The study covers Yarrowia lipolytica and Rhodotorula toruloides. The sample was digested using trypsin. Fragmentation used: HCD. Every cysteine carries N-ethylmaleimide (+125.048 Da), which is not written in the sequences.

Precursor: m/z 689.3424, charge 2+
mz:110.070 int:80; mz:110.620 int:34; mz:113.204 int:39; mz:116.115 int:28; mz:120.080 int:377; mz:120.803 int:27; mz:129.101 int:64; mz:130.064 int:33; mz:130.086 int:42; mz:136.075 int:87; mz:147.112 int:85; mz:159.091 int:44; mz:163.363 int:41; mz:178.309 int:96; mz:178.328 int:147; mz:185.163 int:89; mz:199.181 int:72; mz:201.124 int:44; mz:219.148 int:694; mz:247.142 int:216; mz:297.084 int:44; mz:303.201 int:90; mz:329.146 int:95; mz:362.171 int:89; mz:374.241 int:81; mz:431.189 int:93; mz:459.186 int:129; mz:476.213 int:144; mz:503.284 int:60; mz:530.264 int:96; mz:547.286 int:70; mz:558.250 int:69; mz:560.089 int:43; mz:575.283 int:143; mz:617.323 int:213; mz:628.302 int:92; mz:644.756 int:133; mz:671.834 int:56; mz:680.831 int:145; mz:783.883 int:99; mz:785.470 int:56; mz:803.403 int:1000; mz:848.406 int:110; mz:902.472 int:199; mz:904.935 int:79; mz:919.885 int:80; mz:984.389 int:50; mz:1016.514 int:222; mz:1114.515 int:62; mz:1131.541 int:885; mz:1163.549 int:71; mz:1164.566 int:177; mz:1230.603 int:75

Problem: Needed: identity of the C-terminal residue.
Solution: Lysine (K).

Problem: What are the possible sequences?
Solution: FVDNVWNEAGVK
Match confidence: 0.99

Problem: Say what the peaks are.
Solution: 147.112 y1 +K, 303.201 y3 +GV, 374.241 y4 +A, 503.284 y5 +E, 617.323 y6 +N, 803.403 y7 +W, 902.472 y8 +V, 1016.514 y9 +N, 1131.541 y10 +D, 1230.603 y11 +V, 247.142 b2 +FV, 362.171 b3 +D, 476.213 b4 +N, 575.283 b5 +V, 129.101 y1-H2O, 130.086 y1-NH3, 459.186 b4-NH3, 558.250 b5-NH3, 219.148 a2, 547.286 a5, 680.831 precursor-NH3^2+, 329.146 int. VDN, 120.080 immonium F, 159.091 immonium W

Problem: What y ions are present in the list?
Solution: y1, y3, y4, y5, y6, y7, y8, y9, y10 and y11.